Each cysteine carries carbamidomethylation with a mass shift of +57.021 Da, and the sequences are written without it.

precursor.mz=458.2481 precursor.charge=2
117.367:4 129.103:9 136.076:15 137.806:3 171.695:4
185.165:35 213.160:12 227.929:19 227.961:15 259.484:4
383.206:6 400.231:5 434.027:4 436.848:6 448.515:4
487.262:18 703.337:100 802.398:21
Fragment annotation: 400.231 = y3 +PQR | 487.262 = y4 +S | 703.337 = y6 +SE | 802.398 = y7 +V | 213.160 = b2 +IV | 383.206 = y3-NH3 | 185.165 = a2
Possible sequences:
1. IVSESPQR - near certain, 98%
Mods: none
Explained intensity: 69%
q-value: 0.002
Measured neutral mass: 914.482 Da

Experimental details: Species in the dataset: Mus musculus and Heterocephalus glaber. Sample details: extract: in-gel tryptic digest. Proteins were subjected to digestion with trypsin. The measurements used Orbitrap Exploris 480 as the mass spectrometer and HCD for fragmentation.